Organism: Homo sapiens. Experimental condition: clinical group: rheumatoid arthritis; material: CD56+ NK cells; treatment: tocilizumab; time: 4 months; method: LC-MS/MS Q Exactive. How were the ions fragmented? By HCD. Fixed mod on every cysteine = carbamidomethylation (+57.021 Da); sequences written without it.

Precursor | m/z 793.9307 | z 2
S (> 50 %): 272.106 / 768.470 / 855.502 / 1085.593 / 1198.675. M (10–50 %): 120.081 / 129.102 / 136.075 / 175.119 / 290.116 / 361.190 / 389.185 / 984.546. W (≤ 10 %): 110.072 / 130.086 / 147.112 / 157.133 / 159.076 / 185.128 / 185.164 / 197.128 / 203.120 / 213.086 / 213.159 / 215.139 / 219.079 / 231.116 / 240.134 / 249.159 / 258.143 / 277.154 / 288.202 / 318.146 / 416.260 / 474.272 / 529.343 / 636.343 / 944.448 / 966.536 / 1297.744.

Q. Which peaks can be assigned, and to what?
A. AL-CO internal (157.133), b2+ (159.076), y1+ (175.119), AL internal (185.128), VI-CO internal (185.164), IT-H2O internal (197.128), MV-CO internal (203.120), VI internal (213.159), IT internal (215.139), SM internal (219.079), MV internal (231.116), PAA internal (240.134), b3-H2O+ (272.106), y2+ (288.202), b3+ (290.116), SMV internal (318.146), a4+ (361.190), b4+ (389.185), y3+ (416.260), y4+ (529.343), y7+ (768.470), y8+ (855.502), y9-H2O+ (966.536), y9+ (984.546), y10+ (1085.593), y11+ (1198.675), y12+ (1297.744)

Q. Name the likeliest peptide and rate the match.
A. ASMVITESPAALQLR - 99%

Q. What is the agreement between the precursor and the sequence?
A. The theoretical value, m/z 793.9322, yields a relative error of -1.8 ppm.

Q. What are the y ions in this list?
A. y1, y2, y3, y4, y7, y8, y9, y10, y11 and y12.

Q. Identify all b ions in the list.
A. b2, b3 and b4.

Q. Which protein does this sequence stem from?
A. Stomatin (STOM, P27105), residues 237 to 251.